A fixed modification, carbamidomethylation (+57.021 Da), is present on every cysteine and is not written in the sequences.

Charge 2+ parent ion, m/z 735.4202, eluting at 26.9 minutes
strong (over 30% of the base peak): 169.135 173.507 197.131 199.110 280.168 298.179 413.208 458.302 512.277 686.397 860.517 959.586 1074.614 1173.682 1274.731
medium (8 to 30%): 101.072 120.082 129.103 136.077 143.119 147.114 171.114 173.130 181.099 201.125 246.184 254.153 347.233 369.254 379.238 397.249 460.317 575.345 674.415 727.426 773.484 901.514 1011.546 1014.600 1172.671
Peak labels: 101.072 imm Q | 129.103 y1-H2O | 143.119 a2 | 147.114 y1 | 171.114 b2 | 458.302 y4 | 686.397 y6
Top candidate: GLQSAIDVLDPLTK - high
Calculated monoisotopic mass: 1468.8137 Da
Error: +8.3 ppm
Bonds covered: 4 of 13
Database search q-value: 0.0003
Source protein: 26S proteasome regulatory subunit RPN2 (RPN2, P32565)
Neutral mass: 1468.826 Da

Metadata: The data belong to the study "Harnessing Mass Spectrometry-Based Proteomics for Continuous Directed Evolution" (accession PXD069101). Sample species: Saccharomyces cerevisiae. Experimental condition: method: nano C18 LC, Orbitrap Fusion DDA, label-free. Proteolytic enzyme: trypsin. Spectra were acquired by HCD fragmentation.